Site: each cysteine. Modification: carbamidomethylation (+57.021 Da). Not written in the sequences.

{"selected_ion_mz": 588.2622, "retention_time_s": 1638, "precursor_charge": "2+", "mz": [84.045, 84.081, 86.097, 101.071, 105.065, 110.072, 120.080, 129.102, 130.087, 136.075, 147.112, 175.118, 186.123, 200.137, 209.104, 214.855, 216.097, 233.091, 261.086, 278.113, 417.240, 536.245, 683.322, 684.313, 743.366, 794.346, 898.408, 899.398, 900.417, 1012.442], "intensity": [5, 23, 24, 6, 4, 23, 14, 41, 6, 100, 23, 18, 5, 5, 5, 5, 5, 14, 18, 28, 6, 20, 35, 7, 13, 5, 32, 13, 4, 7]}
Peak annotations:
147.112 → y1
536.245 → y6
683.322 → y7
898.408 → y9
1012.442 → y10
278.113 → b2
129.102 → y1-H2O
130.087 → y1-NH3
794.346 → y8-NH3
261.086 → b2-NH3
216.097 → internal-SQ
84.045 → imm Q-NH3
84.081 → imm K-NH3
101.071 → imm Q
120.080 → imm F
136.075 → imm Y
Top candidate: YNSQFGGSGMK
Confidence in the match: secure
Molecular formula: C50H74N14O17S | Mass error: +1.8 ppm | Matched intensity: 71% | Bonds covered: 5 of 10 | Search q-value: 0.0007 | Stretches of unproven order: S3-Q4, G6-M10

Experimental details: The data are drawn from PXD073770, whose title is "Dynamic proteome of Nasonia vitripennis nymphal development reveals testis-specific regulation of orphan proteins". Origin (species): Nasonia vitripennis. enzyme=trypsin. The peptides were measured on Q Exactive HF.